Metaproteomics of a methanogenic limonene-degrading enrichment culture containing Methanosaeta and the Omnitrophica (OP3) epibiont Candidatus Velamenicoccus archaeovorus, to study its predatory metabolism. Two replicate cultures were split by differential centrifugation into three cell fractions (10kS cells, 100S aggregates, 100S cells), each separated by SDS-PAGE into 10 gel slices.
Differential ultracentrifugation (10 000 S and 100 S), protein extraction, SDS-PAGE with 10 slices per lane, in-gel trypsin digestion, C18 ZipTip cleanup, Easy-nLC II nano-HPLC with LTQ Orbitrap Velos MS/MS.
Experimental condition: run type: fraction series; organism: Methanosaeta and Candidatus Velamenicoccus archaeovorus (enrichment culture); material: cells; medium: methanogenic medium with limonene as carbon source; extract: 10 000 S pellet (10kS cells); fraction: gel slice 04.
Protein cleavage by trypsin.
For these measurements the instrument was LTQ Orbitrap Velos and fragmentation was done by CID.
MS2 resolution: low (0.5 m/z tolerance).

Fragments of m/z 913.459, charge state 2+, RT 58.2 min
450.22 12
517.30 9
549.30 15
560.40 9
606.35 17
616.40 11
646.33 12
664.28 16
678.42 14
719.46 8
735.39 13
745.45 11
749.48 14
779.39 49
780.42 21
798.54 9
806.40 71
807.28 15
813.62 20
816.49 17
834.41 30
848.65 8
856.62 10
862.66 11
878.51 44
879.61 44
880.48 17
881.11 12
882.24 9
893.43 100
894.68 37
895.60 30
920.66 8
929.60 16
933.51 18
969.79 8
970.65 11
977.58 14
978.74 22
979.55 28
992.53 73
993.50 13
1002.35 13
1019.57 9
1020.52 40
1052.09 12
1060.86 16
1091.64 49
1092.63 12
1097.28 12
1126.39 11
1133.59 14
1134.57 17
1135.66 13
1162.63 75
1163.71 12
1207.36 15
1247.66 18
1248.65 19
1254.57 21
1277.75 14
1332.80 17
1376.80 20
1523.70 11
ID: GYDSAGIAVVSGAEVFQR, probability 0.99
Mods: none
Matched intensity: 50%
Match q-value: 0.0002
Residues whose order the peaks leave open: G1-A5, G6-I7, Q17-R18
Marked peaks: y3 450.22 | y4 549.30 | b7-H2O 646.33 | b7 664.28 | y5 678.42 | b8 735.39 | y6 749.48 | y7 806.40 | y7 13C 807.28 | b9-H2O 816.49 | b9 834.41 | y8 893.43 | b10 933.51 | y9 992.53 | y9 13C 993.50 | b11 1020.52 | y10 1091.64 | y10 13C 1092.63 | y11 1162.63 | y11 13C 1163.71 | b14 1277.75 | y13 1332.80 | b15 1376.80 | b16 1523.70